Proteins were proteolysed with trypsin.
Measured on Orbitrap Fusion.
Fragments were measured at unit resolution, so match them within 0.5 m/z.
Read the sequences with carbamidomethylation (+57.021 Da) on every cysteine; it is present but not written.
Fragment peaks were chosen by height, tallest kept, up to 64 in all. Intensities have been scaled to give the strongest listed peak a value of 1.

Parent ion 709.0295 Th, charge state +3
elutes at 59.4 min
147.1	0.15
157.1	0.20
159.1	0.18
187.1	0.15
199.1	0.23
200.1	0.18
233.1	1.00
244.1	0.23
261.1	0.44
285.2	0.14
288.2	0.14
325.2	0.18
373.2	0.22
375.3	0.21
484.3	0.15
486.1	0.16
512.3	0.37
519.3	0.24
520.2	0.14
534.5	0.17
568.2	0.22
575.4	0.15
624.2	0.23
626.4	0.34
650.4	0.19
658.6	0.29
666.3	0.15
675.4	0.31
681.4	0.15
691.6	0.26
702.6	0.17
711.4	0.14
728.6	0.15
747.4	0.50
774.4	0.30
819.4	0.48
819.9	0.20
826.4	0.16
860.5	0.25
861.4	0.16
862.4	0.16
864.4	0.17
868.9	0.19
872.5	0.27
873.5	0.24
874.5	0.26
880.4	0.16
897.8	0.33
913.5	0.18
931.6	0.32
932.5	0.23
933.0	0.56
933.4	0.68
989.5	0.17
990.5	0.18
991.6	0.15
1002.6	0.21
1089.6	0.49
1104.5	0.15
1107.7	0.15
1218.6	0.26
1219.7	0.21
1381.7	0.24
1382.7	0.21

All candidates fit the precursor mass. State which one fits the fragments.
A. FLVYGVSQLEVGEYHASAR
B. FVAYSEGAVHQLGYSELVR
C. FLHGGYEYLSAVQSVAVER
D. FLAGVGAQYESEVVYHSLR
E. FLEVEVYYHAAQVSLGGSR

Best fit: D
The number of matched b and y ions is 4 for A, 3 for B, 10 for C, 17 for D and 10 for E.

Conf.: 99%
Peak identities:
157.1: y1-H2O
233.1: a2
261.1: b2
288.2: y2
375.3: y3
512.3: y4
675.4: y5
691.6: y11^2
774.4: y6
819.4: y14^2
868.9: y15^2
873.5: y7
897.8: y16^2
933.4: y17^2
989.5: y18^2
1002.6: y8
1089.6: y9
1218.6: y10
1219.7: y10 13C
1381.7: y11
1382.7: y11 13C